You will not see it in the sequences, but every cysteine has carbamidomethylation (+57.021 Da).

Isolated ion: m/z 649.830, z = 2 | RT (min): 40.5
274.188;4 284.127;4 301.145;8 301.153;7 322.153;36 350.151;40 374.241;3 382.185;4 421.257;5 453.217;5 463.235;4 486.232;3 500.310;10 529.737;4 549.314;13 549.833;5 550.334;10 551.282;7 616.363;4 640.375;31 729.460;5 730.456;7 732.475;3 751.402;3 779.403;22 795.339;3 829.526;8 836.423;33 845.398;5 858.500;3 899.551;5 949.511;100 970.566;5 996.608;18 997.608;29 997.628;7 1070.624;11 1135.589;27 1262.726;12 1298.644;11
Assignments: y2 +VR (274.188); y3 +F (421.257); y4 +Q (549.314); y6 +ET (779.403); y7 +G (836.423); y8 +L (949.511); y9 +W (1135.589); b2 +YW (350.151); b3 +L (463.235); a2 (322.153); WLGE internal (486.232)
Putative peptide: YWLGETQFVR (prob. 99%)
PTMs: none; Formula: C62H87N15O16; Theoretical neutral mass: 1297.6455 Da; Bond coverage: 7 of 9; Species: Caulobacter vibrioides; Stretches of unproven order: E5-T6, V9-R10
Likely interfering peptide: QATPAVLELVQK, charge 2, m/z 648.88; its peaks: b3 (301.153); y3 (374.241); y5 (616.363); y8 (899.551); y9 (996.608)

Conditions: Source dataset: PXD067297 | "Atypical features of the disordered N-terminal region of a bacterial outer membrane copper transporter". Organism: Caulobacter vibrioides NA1000. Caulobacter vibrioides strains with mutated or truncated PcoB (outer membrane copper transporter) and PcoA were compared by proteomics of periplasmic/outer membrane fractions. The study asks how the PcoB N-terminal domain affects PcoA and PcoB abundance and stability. Conditions of this sample: strain: NA1000; medium: PYE. Proteins were digested with trypsin. Note that the instrument was timsTOF Pro.